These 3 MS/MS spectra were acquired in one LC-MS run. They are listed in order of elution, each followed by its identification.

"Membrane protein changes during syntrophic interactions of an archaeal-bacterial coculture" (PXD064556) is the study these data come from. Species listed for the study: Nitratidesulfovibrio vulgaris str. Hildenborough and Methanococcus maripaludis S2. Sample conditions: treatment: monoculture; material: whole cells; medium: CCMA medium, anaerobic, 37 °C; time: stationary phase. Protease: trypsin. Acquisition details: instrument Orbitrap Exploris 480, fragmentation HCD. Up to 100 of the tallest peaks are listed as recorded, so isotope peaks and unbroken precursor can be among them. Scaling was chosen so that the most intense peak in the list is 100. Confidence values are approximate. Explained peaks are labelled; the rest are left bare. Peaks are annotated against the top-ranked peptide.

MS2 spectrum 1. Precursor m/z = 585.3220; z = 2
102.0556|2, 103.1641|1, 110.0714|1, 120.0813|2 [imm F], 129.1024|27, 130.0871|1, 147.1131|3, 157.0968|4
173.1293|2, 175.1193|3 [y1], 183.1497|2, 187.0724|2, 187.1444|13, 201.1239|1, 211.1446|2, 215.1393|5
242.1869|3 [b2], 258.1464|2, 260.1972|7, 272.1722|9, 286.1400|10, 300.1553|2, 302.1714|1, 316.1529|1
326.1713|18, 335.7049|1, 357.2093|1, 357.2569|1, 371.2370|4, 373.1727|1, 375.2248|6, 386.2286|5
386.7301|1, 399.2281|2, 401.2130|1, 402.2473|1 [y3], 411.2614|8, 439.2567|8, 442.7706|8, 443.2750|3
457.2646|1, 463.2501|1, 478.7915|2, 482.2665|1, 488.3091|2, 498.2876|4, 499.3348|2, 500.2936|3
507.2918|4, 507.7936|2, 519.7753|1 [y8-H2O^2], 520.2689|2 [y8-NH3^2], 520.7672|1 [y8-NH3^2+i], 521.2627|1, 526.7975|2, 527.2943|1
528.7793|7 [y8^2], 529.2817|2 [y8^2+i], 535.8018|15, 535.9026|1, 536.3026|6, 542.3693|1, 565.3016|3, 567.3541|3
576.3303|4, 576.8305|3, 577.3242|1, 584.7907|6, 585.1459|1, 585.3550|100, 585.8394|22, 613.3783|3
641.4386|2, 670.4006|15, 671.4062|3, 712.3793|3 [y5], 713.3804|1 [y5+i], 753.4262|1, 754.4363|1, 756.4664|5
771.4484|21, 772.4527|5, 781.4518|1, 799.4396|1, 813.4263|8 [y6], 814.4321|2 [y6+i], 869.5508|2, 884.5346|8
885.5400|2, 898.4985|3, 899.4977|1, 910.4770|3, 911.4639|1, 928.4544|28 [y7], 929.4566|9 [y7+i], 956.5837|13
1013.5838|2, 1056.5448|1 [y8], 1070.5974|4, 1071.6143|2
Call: LKDTFYNIR - 0.99
Mods: none | Calculated monoisotopic mass: 1168.6241 Da | Order taken from the database: F5-Y6, N7-I8
Probable second peptide in the scan: TISIDVGKPIK/2 at m/z 585.86, with y1 147.1131, b2 215.1393, y2 260.1972, b3 302.1714, y5 542.3693, y6 641.4386, y7 756.4664, y8 869.5508, y9 956.5837

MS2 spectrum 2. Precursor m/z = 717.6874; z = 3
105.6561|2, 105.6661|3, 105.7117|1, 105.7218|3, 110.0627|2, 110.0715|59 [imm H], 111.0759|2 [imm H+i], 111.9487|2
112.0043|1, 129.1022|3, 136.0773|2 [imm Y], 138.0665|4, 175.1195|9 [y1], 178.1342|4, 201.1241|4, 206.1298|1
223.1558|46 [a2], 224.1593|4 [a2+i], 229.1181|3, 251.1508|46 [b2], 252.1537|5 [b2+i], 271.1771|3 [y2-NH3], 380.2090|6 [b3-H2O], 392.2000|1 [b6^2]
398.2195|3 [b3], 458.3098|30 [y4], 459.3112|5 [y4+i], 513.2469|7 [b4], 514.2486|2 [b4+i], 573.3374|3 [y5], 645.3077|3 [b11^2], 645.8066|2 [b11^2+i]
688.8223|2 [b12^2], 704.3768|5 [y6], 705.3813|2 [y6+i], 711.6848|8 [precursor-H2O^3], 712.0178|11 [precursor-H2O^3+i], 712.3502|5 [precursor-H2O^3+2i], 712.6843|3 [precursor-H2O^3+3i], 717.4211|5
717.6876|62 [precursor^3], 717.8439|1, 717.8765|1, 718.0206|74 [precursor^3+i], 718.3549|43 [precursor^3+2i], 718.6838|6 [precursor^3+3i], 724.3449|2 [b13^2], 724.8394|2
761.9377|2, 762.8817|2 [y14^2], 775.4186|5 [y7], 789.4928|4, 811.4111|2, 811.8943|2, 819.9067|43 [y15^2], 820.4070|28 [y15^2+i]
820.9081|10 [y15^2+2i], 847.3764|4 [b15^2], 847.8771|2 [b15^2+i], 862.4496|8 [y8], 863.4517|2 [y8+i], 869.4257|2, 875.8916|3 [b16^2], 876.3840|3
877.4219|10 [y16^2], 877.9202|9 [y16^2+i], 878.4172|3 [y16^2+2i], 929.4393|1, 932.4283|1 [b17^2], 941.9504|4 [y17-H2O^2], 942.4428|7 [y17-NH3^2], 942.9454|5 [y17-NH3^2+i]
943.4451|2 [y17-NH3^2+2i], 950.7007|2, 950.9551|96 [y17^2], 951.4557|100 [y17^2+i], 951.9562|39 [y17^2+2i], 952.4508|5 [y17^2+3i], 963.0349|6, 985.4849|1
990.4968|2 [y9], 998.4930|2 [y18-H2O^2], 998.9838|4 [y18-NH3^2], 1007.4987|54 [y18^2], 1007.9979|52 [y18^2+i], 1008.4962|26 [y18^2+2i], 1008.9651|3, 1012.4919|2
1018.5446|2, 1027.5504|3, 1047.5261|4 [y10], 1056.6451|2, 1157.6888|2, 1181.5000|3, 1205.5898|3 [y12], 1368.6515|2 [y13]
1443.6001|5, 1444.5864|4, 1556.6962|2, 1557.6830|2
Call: HLFDNRYGTGQSAMDGIIR - 0.99
Mods: none | Calculated monoisotopic mass: 2150.0327 Da | Order taken from the database: G8-T9

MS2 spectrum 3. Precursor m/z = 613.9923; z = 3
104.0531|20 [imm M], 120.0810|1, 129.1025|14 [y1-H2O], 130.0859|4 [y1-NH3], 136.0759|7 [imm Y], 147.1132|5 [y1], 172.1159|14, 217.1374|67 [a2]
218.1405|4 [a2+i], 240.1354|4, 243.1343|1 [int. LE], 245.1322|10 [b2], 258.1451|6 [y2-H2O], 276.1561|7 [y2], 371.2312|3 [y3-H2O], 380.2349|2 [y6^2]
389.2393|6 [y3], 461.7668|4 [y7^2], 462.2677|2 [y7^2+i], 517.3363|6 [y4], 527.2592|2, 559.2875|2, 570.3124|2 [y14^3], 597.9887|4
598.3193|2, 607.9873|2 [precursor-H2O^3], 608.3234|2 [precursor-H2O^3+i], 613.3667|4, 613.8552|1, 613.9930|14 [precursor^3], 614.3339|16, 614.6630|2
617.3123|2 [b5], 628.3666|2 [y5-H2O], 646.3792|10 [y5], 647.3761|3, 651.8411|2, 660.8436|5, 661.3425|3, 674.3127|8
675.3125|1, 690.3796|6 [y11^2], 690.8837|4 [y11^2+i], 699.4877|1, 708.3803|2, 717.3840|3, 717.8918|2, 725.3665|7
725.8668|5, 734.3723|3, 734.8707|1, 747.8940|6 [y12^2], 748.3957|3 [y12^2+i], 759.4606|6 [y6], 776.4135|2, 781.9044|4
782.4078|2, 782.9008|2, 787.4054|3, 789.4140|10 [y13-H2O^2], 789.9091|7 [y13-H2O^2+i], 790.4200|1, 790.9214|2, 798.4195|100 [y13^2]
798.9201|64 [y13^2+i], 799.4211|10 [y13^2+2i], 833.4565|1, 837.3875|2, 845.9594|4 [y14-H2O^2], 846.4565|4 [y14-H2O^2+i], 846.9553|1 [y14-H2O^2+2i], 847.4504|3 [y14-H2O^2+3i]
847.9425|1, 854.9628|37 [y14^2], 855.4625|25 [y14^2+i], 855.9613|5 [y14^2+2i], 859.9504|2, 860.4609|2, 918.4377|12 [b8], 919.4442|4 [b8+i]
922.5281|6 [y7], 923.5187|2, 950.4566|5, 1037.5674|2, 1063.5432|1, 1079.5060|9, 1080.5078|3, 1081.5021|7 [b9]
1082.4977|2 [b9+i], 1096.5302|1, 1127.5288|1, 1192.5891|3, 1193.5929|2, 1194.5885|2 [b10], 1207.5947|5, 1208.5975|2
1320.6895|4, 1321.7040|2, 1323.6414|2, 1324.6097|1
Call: MITDRVSDYLEKIEK - 0.99
Mods: none | Calculated monoisotopic mass: 1838.9448 Da | Order taken from the database: V6-D8